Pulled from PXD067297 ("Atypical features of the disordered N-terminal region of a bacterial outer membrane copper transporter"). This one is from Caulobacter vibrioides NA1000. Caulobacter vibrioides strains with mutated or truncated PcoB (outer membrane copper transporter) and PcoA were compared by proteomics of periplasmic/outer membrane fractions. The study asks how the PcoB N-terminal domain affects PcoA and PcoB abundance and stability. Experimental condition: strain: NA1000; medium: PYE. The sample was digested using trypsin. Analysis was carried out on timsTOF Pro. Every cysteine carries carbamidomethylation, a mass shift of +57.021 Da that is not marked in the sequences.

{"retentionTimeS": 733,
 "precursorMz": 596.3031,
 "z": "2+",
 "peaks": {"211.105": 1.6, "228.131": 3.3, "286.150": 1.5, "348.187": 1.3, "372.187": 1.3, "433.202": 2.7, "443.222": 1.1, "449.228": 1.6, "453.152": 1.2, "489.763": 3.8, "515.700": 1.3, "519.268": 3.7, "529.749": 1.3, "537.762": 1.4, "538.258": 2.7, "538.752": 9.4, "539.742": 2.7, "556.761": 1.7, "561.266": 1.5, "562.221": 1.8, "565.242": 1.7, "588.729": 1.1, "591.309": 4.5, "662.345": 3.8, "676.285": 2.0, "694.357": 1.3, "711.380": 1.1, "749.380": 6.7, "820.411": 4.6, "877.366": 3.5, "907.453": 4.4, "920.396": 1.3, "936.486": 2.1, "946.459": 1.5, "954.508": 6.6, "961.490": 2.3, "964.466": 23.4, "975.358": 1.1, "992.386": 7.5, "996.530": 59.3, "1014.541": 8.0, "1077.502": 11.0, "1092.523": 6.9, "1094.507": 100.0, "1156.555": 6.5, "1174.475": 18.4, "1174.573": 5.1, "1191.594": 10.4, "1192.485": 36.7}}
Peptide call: VQGSASAAATGGSK 99%
Mods: none; Monoisotopic mass: 1190.5891 Da; Precursor error: +2.1 ppm; Explained intensity: 21%; Bonds covered: 9 of 13; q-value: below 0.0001; Source protein: Methyl-accepting chemotaxis protein (CCNA_00348, A0A0H3C535); Precursor neutral mass: 1190.592 Da; Residues the ladder does not order: G11-K14
Identified fragments: {"211.105": "b2-NH3", "228.131": "b2", "348.187": "y4", "372.187": "b4", "443.222": "b5", "449.228": "y5", "537.762": "y13-H2O++", "538.258": "y13-NH3++", "591.309": "y7", "662.345": "y8", "749.380": "y9", "820.411": "y10", "907.453": "y11", "946.459": "y12-H2O", "964.466": "y12", "1092.523": "y13", "1191.594": "p"}